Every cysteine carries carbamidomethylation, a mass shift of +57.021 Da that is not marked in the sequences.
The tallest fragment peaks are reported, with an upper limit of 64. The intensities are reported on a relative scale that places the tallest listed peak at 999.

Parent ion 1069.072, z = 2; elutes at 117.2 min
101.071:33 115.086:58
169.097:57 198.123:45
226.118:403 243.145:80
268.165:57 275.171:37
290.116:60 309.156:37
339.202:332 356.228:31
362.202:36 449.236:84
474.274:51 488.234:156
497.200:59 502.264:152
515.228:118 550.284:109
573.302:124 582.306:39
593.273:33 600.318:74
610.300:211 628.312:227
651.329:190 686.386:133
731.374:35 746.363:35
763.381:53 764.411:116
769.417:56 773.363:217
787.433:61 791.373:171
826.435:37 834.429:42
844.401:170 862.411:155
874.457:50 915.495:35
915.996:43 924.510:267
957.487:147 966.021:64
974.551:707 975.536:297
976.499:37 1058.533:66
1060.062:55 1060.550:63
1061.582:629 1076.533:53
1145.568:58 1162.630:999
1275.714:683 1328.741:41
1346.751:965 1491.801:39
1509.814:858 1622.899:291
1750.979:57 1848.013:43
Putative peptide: MGTPQLYALTSPLLTTSSGAK - strong, 90%
Elemental formula: C94H157N23O31S | Calculated mass: 2136.1137 Da | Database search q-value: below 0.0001 | Precursor neutral mass: 2136.129 Da | Residues the ladder does not order: M1-T3, P4-Q5, P12-L13, G19-K21
Ions assigned: Imm-Q (101.071), internal PQ-28 (198.123), internal PQ (226.118), y3 (275.171), b3 (290.116), internal PQL (339.202), y4 (362.202), y5 (449.236), internal PQLY (502.264), b5 (515.228), y6 (550.284), y12-17^2 (573.302), a6 (600.318), b6-18 (610.300), b6 (628.312), y7 (651.329), internal PQLYAL (686.386), a7 (763.381), y8 (764.411), b7-18 (773.363), b7 (791.373), b8-18 (844.401), b8 (862.411), y18-18^2 (915.495), y18-17^2 (915.996), y18^2 (924.510), b9-18 (957.487), y19-18^2 (966.021), y10 (974.551), b10-18 (1058.533), parent-18^2 (1060.062), parent-17^2 (1060.550), y11 (1061.582), b11-18 (1145.568), y12 (1162.630), y13 (1275.714), y14-18 (1328.741), y14 (1346.751), y15-18 (1491.801), y15 (1509.814), y16 (1622.899), y18 (1848.013)

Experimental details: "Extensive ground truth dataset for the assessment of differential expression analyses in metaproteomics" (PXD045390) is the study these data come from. Proteolysis: trypsin. Spectra from Orbitrap Exploris 480, fragmentation method HCD.